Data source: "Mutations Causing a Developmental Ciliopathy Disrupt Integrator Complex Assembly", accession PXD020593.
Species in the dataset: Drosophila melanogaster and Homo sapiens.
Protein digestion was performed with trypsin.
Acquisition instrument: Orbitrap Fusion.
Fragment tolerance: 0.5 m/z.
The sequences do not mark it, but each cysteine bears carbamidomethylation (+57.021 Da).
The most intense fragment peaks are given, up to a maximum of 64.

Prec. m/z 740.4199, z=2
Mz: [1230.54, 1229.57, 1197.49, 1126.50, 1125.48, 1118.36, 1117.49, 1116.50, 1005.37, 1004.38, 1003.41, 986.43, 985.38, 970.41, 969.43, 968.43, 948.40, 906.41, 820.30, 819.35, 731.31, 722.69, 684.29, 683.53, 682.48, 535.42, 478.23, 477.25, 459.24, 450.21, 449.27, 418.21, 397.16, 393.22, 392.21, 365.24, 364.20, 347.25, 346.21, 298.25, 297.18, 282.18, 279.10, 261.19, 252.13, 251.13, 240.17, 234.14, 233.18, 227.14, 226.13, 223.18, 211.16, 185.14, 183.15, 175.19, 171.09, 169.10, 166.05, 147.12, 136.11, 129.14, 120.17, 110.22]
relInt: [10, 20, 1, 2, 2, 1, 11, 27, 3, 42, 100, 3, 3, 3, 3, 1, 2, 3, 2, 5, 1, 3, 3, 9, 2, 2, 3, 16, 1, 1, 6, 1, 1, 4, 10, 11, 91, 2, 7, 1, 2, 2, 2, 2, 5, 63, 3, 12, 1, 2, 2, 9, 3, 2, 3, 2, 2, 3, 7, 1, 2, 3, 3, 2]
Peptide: LHLLPSPLSEAFR
How sure: almost certain
Calculated mass: 1478.8245 Da
Precursor mass error: +0.5 ppm
Intensity explained: 81%
Backbone bonds with an ion: 6 of 12
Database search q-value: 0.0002
Source protein: Integrator complex subunit 9 (IntS9, Q95TS5)
Protein positions: 161-173
Organism: Drosophila melanogaster
Order not fixed by the main ion series: L1-H2, P7-F12
Assigned peaks:
120.17 → Imm-F
175.19 → y1
223.18 → a2
234.14 → b2-NH3
251.13 → b2
346.21 → b3-H2O
364.20 → b3
365.24 → b3 13C
449.27 → a4
477.25 → b4
478.23 → b4 13C
819.35 → y7
820.30 → y7 13C
906.41 → y8
985.38 → y9-H2O
986.43 → y9-NH3
1003.41 → y9
1004.38 → y9 13C
1116.50 → y10
1117.49 → y10 13C
1229.57 → y11
1230.54 → y11 13C